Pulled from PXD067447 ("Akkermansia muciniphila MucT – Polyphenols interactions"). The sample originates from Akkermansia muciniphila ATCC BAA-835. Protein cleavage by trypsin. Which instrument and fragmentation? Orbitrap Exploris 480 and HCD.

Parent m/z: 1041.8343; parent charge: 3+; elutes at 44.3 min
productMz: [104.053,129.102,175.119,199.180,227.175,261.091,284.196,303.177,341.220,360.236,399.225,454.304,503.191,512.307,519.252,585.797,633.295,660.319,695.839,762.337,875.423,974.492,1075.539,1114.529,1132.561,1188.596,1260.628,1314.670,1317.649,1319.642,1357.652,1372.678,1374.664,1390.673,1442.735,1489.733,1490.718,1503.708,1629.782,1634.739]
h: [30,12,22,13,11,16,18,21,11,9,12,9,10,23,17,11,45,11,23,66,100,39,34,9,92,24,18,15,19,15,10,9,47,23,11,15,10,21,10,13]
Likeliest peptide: ILGIDLGTTNSCMAVMEGGQGTVLENSEGAR
Reliability: very strong
Competing matches: none
Modifications: none
Monoisotopic mass: 3122.4682 Da
Share of listed intensity explained: 82%
Bonds covered: 20 of 30
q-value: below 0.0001
Observed mass: 3122.481 Da
Stretches of unproven order: I4-D5, L6-C12, S27-E28, G29-A30
Peak assignments:
| m/z | ion |
|---|---|
| 875.423 | y8 |
| 1132.561 | y11 |
| 762.337 | y7 |
| 1374.664 | y14 |
| 633.295 | y6 |
| 974.492 | y9 |
| 1075.539 | y10 |
| 104.053 | immonium M |
| 1188.596 | b12 |
| 1390.673 | b14 |
| 512.307 | b5 |
| 175.119 | y1 |
| 303.177 | y3 |
| 1503.708 | y15 |
| 1317.649 | y13 |
| 284.196 | b3 |
| 1260.628 | y12 |
| 519.252 | y5 |
| 261.091 | ME internal |
| 1489.733 | b15 |
| 1319.642 | b13 |
| 199.180 | a2 |
| 1634.739 | y16 |
| 399.225 | LGID internal |
| 227.175 | b2 |